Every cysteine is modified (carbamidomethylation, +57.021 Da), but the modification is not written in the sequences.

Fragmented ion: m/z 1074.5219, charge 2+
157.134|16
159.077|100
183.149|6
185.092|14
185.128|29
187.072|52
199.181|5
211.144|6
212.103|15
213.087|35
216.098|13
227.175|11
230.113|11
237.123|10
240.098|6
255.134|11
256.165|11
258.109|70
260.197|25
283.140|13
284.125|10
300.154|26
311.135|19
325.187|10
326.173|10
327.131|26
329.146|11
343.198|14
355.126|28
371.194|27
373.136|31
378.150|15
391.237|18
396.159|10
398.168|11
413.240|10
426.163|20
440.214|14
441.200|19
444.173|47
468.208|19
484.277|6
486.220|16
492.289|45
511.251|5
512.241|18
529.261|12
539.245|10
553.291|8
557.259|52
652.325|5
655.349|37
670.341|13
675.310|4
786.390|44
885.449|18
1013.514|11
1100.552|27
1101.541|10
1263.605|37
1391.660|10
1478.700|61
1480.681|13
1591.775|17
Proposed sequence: DAN(deam)AALLSQYSQVMYTMLK (prob. 85%); or DAAN(deam)ALLSQYSQVMYTMLK (prob. 10%)
The order of two neighbouring residues is in doubt.
PTMs: deamidation on N3 | Chemical formula: C94H150N22O31S2 | Precursor error: +0.6 ppm | Matched intensity: 68% | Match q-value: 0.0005 | Protein match: Uncharacterized protein (SMACR_05559, A0A8S8ZTV1) | Taxon: Sordaria macrospora | Neutral mass: 2147.029 Da | Residues whose order the peaks leave open: D1-A2, N3-A4, Q9-Y10, L18-K19
Interpreted peaks (best match):
157.134|16 int AL-CO
159.077|100 a2
183.149|6 ?
185.092|14 ?
185.128|29 int AL
187.072|52 b2
199.181|5 int LL-CO
211.144|6 ?
212.103|15 ?
213.087|35 ?
216.098|13 int SQ
227.175|11 int LL
230.113|11 ?
237.123|10 ?
240.098|6 ?
255.134|11 ?
256.165|11 int AAL
258.109|70 int AN(deam)A
260.197|25 y2
283.140|13 ?
284.125|10 ?
300.154|26 ?
311.135|19 ?
325.187|10 ?
326.173|10 ?
327.131|26 ?
329.146|11 int AN(deam)AA
343.198|14 ?
355.126|28 b4-H2O
371.194|27 int N(deam)AAL
373.136|31 b4
378.150|15 int MYT-H2O
391.237|18 y3
396.159|10 int MYT
398.168|11 ?
413.240|10 ?
426.163|20 b5-H2O
440.214|14 ?
441.200|19 ?
444.173|47 b5
468.208|19 ?
484.277|6 ?
486.220|16 ?
492.289|45 y4
511.251|5 ?
512.241|18 ?
529.261|12 a6
539.245|10 b6-H2O
553.291|8 ?
557.259|52 b6
652.325|5 b7-H2O
655.349|37 y5
670.341|13 b7
675.310|4 ?
786.390|44 y6
885.449|18 y7
1013.514|11 y8
1100.552|27 y9
1101.541|10 ?
1263.605|37 ?
1391.660|10 y11
1478.700|61 y12
1480.681|13 ?
1591.775|17 y13

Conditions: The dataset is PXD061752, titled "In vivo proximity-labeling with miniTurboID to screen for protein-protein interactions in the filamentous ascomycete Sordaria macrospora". The origin of the sample is Sordaria macrospora. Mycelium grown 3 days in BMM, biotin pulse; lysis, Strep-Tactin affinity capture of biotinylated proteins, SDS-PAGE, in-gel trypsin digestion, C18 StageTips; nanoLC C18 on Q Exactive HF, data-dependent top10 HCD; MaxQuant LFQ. Sample details: material: mycelium, biotin affinity-enriched proteins; medium: Biomalt maize medium. Enzyme used for proteolysis: trypsin. For these measurements the instrument was Q Exactive HF. Peaks come from MaxQuant's processed lists, in which most multiply charged fragments are given as 1+.